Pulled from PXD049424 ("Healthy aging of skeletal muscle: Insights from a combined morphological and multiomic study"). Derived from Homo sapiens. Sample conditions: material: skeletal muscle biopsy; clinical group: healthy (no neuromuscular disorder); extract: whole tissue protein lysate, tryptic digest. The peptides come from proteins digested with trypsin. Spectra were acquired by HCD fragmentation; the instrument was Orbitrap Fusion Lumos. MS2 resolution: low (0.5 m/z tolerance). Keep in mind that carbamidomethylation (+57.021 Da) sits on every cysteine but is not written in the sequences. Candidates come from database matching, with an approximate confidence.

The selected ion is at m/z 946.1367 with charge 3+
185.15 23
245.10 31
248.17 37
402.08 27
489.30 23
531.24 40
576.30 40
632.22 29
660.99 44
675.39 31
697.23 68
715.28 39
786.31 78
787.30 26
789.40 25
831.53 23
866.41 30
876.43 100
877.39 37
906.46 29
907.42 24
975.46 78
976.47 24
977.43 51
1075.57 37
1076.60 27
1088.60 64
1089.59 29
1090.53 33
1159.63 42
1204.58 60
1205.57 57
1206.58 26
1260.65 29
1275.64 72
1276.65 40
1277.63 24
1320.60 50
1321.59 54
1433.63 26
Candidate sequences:
  ALQEAHQQALDDLQAEEDK(fo)VNTLTK 90%
Mods: formylation on K19
Elemental formula: C119H194N34O46
Calculated mass: 2835.3886 Da
Cleavages seen: 13 of 24
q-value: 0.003
Neutral mass: 2835.388 Da
Order not shown by the fragments: A1-L2, Q3-Q8, E17-D18, N21-L23, T24-K25
Fragment matches:
b2: 185.15
y2: 248.17
b9++: 489.30
y5: 576.30
b6-H2O: 632.22
b12++: 660.99
y6: 675.39
y7: 831.53
b8: 906.46
b9: 977.43
y9: 1075.57
y9 isotope: 1076.60
b10: 1090.53
y10: 1204.58
y11: 1275.64
y11 isotope: 1276.65
b12: 1320.60
b13: 1433.63